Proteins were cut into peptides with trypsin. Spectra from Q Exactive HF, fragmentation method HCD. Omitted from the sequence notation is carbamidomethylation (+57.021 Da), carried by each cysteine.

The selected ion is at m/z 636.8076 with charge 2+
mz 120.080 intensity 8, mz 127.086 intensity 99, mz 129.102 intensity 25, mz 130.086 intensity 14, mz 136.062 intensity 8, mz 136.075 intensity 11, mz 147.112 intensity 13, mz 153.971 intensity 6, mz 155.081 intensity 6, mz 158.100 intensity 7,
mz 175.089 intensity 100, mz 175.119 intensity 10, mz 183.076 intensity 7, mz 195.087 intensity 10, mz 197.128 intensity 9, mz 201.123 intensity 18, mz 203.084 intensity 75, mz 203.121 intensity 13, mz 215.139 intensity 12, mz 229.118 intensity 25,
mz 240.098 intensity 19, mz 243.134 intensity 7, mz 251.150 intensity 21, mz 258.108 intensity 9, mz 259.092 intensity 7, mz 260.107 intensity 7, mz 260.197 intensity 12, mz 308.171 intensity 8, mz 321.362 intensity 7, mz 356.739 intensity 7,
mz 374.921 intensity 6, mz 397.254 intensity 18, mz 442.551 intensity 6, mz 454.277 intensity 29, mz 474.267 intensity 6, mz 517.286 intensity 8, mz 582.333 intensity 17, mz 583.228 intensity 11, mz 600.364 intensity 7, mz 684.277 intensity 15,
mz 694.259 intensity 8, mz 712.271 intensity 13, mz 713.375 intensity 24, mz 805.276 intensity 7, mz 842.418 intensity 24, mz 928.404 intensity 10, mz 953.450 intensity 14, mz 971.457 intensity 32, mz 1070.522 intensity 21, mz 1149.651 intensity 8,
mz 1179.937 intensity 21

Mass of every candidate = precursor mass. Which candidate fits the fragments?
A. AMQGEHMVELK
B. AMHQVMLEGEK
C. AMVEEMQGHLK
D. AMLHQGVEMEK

C - AMVEEMQGHLK.

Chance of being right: 99%
Assignments: y1 +K (147.11); y2 +L (260.20); y3 +H (397.25); y4 +G (454.28); y5 +Q (582.33); y6 +M (713.38); y7 +E (842.42); y8 +E (971.46); y9 +V (1070.52); b2 +AM (203.08); y1-H2O (129.10); y1-NH3 (130.09); y8-H2O (953.45); a2 (175.09); int GH (195.09); int VE-CO (201.12); int VE (229.12); int HL (251.15); int EE (259.09); int MQ (260.11); int GHL (308.17)